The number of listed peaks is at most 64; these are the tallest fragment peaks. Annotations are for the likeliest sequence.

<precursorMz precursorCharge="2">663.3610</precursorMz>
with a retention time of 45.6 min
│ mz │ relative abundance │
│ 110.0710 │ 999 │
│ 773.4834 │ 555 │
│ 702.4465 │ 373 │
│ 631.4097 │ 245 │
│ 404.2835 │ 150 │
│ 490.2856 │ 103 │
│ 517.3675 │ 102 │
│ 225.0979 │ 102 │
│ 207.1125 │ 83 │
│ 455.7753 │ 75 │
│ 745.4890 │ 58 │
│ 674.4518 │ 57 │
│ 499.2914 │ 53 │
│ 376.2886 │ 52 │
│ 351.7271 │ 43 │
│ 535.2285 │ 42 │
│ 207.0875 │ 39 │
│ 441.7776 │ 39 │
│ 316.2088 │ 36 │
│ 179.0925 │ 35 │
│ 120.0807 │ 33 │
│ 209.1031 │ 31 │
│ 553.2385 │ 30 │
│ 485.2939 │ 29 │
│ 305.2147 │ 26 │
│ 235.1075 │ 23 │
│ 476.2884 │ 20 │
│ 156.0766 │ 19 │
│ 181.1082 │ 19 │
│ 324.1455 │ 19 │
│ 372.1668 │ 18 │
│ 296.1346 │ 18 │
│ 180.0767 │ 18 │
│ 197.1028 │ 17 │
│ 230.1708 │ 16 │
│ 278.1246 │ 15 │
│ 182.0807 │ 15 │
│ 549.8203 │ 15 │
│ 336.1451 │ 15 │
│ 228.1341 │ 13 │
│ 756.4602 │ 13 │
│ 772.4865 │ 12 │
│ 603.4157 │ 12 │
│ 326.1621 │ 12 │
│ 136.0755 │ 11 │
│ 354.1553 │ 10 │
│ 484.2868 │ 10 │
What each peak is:
  182.0807 y1
  553.2385 y4
  404.2835 b1
  517.3675 b2
  631.4097 b3
  702.4465 b4
  773.4834 b5
  455.7753 b6++
  499.2914 b7++
  535.2285 y4-H2O
  756.4602 b5-NH3
  490.2856 b7-H2O++
  376.2886 a1
  603.4157 a3
  674.4518 a4
  745.4890 a5
  181.1082 int AH-CO
  197.1028 int HS-CO
  207.0875 int HS-H2O
  207.1125 int SF-CO
  209.1031 int AH
  225.0979 int HS
  228.1341 int IN
  235.1075 int SF
  278.1246 int AHS-H2O
  296.1346 int AHS
  354.1553 int HSF-H2O
  372.1668 int HSF
  110.0710 imm H
  120.0807 imm F
  136.0755 imm Y
  305.2147 cleaved tag
Sequence: (tmtpro)-VINAAHSFY
Confidence: 99%
Elemental formula: C56[13C]7H93N13[15N]2O16 | Calculated mass: 1324.7100 Da | Error: -1.9 ppm | Intensity explained: 91% | Bonds covered: 8 of 8 | From protein: GMP synthase [glutamine-hydrolyzing] (GMPS, P49915) | Location: 296-304 | Organism: Homo sapiens | Measured neutral mass: 1324.707 Da | Specificity: one end was not made by the enzyme

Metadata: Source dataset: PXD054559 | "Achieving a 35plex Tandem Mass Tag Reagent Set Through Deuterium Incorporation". Biological source: Homo sapiens. Experimental condition: material: cells. Digestion of the proteins employed trypsin. Precursor fragmentation: HCD.